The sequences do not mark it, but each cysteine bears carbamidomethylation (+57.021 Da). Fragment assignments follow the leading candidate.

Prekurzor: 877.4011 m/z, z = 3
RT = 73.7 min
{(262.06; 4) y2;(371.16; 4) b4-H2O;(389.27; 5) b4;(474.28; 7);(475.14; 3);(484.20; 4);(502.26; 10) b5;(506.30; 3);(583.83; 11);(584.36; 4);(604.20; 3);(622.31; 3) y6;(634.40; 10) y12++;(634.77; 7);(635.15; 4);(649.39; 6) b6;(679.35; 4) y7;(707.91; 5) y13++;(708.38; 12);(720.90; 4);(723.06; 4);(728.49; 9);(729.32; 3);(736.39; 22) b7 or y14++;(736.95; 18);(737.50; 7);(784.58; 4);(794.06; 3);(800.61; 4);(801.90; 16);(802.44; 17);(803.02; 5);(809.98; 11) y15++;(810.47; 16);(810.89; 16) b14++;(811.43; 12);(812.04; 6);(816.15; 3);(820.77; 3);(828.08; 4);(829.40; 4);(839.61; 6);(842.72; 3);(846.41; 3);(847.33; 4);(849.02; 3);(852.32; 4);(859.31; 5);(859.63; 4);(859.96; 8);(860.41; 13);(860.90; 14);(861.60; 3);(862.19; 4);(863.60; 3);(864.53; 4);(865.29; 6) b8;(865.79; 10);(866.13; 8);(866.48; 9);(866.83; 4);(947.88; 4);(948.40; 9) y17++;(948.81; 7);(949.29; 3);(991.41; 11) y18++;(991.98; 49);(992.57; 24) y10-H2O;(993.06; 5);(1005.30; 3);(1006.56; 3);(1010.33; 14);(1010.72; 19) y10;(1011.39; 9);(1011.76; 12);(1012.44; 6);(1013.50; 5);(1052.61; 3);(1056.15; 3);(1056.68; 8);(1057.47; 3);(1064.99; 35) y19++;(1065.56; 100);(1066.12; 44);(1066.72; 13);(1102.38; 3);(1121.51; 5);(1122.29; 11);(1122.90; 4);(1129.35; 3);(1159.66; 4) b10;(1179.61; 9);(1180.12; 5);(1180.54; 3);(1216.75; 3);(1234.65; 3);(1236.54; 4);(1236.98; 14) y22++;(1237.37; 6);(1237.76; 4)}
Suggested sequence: SADDIFSEFFGFTRPSFGTGSDSR [99%]
Modifications: none | Chemical formula: C117H164N30O40 | Calculated monoisotopic mass: 2629.1721 Da | Precursor error: +3.6 ppm | Cleavages seen: 14 of 23 | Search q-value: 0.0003 | Precursor neutral mass: 2629.181 Da | Residues the ladder does not order: S1-A2, T13-R14, P15-F17, T19-D22, S23-R24

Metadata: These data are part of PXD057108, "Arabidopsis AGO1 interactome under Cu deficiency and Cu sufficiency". The biological source of the sample is Arabidopsis thaliana. Proteins were subjected to digestion with trypsin. These are CID spectra acquired on Orbitrap Fusion. Fragment tolerance: 0.5 m/z.